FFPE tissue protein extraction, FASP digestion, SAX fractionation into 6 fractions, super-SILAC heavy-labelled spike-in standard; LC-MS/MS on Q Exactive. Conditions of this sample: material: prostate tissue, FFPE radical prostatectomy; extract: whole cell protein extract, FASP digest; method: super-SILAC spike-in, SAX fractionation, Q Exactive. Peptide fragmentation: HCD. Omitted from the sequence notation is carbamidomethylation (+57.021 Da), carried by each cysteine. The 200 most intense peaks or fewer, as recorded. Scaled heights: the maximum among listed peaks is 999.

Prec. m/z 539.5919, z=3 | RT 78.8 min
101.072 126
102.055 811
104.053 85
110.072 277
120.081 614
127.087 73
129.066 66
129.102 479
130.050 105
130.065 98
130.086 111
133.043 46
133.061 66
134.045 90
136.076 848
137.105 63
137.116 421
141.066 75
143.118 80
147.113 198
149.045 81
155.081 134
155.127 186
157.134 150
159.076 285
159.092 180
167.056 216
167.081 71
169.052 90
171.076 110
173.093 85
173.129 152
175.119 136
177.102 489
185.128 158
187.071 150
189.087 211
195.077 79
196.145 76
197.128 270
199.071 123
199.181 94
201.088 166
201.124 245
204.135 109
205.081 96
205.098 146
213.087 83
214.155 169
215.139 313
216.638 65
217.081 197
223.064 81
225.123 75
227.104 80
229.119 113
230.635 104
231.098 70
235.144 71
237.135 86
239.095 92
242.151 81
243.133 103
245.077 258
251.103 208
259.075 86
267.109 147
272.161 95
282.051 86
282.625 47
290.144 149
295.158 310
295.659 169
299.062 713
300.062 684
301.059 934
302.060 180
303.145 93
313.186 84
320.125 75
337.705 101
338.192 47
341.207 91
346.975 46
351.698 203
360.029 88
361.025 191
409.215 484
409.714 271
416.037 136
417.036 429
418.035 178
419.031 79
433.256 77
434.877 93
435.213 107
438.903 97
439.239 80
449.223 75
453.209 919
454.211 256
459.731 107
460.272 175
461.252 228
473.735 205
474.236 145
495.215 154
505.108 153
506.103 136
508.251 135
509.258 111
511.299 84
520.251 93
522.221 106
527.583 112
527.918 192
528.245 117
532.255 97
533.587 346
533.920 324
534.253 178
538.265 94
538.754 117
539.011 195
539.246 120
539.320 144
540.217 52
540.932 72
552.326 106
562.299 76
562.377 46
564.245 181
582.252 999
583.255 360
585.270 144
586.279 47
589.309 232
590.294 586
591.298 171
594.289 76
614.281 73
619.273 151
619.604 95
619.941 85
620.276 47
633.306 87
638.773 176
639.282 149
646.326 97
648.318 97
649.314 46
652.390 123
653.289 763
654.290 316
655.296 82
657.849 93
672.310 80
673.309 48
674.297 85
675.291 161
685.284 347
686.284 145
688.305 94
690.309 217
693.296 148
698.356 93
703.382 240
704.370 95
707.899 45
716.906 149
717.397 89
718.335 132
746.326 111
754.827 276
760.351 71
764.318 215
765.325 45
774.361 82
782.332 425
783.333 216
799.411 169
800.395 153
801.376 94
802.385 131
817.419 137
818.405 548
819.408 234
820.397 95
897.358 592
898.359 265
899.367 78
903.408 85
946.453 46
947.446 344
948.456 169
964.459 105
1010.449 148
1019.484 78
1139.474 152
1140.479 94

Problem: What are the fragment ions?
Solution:
mz,ion
134.045,y1 +D
290.144,y2 +R
453.209,y3 +Y
227.104,y3²⁺
582.252,y4 +E
653.289,y5 +A
782.332,y6 +E
897.358,y7 +D
1010.449,y8 +L
1139.474,y9 +E
638.773,y10²⁺ +H
688.305,y11²⁺ +V
242.151,b2 +QL
964.459,b8
564.245,y4-H2O
282.625,y4-H2O²⁺
764.318,y6-H2O
225.123,b2-NH3
460.272,b4-H2O
461.252,b4-NH3
230.635,b4-H2O²⁺
589.309,b5-H2O
590.294,b5-NH3
295.158,b5-H2O²⁺
703.382,b6-NH3
351.698,b6-H2O²⁺
817.419,b7-H2O
818.405,b7-NH3
409.215,b7-H2O²⁺
946.453,b8-H2O
947.446,b8-NH3
473.735,b8-H2O²⁺
101.072,a1
214.155,a2
533.587,precursor-H2O³⁺
173.093,internal EA-CO
201.088,internal EA
201.124,internal LD-CO
215.139,internal EL-CO
217.081,internal DE-CO
229.119,internal LD
237.135,internal VH
243.133,internal EL
245.077,internal DE
267.109,internal HE
520.251,internal AEYR
102.055,imm. E
110.072,imm. H
136.076,imm. Y
295.659,b5-H2O²⁺ isotope
409.714,b7-H2O²⁺ isotope
454.211,y3 isotope
474.236,b8-H2O²⁺ isotope
533.920,precursor-H2O³⁺ isotope
534.253,precursor-H2O³⁺ 2nd isotope
583.255,y4 isotope
591.298,b5-NH3 isotope
654.290,y5 isotope
655.296,y5 2nd isotope
765.325,y6-H2O isotope
783.333,y6 isotope
819.408,b7-NH3 isotope
898.359,y7 isotope
899.367,y7 2nd isotope
948.456,b8-NH3 isotope
1140.479,y9 isotope

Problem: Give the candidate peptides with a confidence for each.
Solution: QLVHELDEAEYRD - 0.99

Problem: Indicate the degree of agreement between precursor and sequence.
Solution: The error is +3.7 ppm, given a calculated m/z of 539.5899.

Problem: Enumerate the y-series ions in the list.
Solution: y1, y2, y3, y4, y5, y6, y7, y8, y9, y10 and y11.

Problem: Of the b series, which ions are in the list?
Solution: b2 and b8.

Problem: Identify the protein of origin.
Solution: Proteasome activator complex subunit 1 (PSME1, Q06323), residues 199 to 211.